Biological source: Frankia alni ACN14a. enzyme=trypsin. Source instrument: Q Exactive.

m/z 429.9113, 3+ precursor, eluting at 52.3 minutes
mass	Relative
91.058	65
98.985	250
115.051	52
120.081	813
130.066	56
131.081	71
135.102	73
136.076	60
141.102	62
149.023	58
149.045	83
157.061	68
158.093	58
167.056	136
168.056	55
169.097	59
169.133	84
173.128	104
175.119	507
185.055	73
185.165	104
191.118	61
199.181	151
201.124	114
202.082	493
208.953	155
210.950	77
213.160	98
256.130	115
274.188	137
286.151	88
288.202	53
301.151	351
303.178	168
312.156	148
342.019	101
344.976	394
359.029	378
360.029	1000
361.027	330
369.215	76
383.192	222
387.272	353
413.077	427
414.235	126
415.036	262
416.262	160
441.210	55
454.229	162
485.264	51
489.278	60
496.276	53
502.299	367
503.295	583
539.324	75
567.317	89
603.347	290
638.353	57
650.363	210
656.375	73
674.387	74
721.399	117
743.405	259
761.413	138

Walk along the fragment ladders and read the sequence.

The neutral mass of the precursor (m/z 429.9113, 3+) is 1286.712 Da.

From a start of water plus a proton (19.018), the y ions read from the C-terminal end:
y1 175.119: +156.101 = R
y2 274.188: +99.069 = V
y3 387.272: +113.084 = L/I
y4 502.299: +115.027 = D
y5 603.347: +101.048 = T
y6 674.387: +71.040 = A
y7 761.413: +87.026 = S
Going from the last y ion to the whole peptide (MH+): 526.31 = an unresolved gap

Stepping through the b ions from the N-terminus, beginning from a proton (1.007):
b2 202.082: +201.075 = possibly N + S (order not shown)
b3 301.151: +99.069 = V
b4 414.235: +113.084 = L/I

Given the precursor mass, the b ion at 414.235 and the y ion at 761.413 break bonds that are 113.08 apart: L/I

These singly charged ions give only part of the sequence: <gap 201.075>VLLSATDLVR. Leu and Ile weigh the same, so both are written L.

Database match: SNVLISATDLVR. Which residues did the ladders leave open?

201.075 Da is SN, whose residues add up to 201.075.
Peptide mass: 1286.719 Da (calculated).

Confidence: probable
Identified fragments: 175.119 y1; 274.188 y2; 387.272 y3; 502.299 y4; 603.347 y5; 674.387 y6; 761.413 y7; 202.082 b2; 301.151 b3; 414.235 b4; 158.093 y1-NH3; 656.375 y6-H2O; 743.405 y7-H2O; 185.055 b2-NH3
Likely interfering peptide: APVDAIAFSLQR, 3+, precursor 429.91. Ions: 169.097 b2; 303.178 y2; 383.192 b4; 416.262 y3; 454.229 b5; 503.295 y4; 567.317 b6; 638.353 b7; 650.363 y5; 721.399 y6